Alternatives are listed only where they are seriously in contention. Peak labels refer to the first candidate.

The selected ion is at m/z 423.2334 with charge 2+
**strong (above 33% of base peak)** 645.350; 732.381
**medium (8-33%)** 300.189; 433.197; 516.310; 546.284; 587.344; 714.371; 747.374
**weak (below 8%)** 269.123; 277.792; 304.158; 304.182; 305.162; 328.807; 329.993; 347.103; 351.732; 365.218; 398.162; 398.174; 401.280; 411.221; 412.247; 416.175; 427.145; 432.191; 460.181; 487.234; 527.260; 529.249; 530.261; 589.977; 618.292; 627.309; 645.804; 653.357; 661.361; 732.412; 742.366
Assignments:
304.158 → y2
433.197 → y3
546.284 → y4
645.350 → y5
732.381 → y6
300.189 → b3
416.175 → y3-17
714.371 → y6-18
Proposed peptides:
* ISVLEER	90%
PTMs: none
Molecular formula: C36H64N10O13
Monoisotopic mass: 844.4654 Da
Mass error: -15.6 ppm
Intensity explained: 58%
Source protein: Ladinin-1 (A0AAA9RYM6)
Taxon: Bos taurus
Observed mass: 844.452 Da
Residues whose order the peaks leave open: E6-R7

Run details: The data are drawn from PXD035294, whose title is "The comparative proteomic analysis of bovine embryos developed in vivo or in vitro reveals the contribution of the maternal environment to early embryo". Sample source (organism): Bos taurus. Enzymatic digestion was performed using trypsin. Tandem mass spectra were obtained on timsTOF.